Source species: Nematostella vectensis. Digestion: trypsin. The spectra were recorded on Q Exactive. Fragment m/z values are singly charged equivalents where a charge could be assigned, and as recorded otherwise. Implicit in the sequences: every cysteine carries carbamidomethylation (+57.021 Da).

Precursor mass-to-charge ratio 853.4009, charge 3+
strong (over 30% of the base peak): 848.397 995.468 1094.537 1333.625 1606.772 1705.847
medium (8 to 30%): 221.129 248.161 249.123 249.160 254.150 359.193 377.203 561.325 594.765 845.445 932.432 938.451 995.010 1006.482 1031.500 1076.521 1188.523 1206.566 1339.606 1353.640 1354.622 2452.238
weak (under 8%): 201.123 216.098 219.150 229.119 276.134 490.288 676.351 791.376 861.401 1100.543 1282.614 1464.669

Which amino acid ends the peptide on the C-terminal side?
Residue: lysine (K).

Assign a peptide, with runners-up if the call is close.
KNMLQDMAVSTGGMVFGDDAIETK
P(correct): 99%

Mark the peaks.
248.16 -> y2+, 377.20 -> y3+, 490.29 -> y4+, 561.33 -> y5+, 676.35 -> y6+, 791.38 -> y7+, 848.40 -> y8+, 995.47 -> y9+, 1094.54 -> y10+, 861.40 -> b7+, 932.43 -> b8+, 1031.50 -> b9+, 1333.63 -> b13+, 1464.67 -> b14+, 359.19 -> y3-H2O+, 1076.52 -> y10-H2O+, 216.10 -> internal TGG

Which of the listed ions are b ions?
b7, b8, b9, b13 and b14.

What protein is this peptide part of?
Heat shock protein 60 (NEMVEDRAFT_v1g178049, A7RHS7), residues 320 to 343.

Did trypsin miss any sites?
1, on the C-terminal side of K1.

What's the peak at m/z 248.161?
Assignment for m/z 248.161: y2+, i.e. the last 2 residues (TK), charge 1+.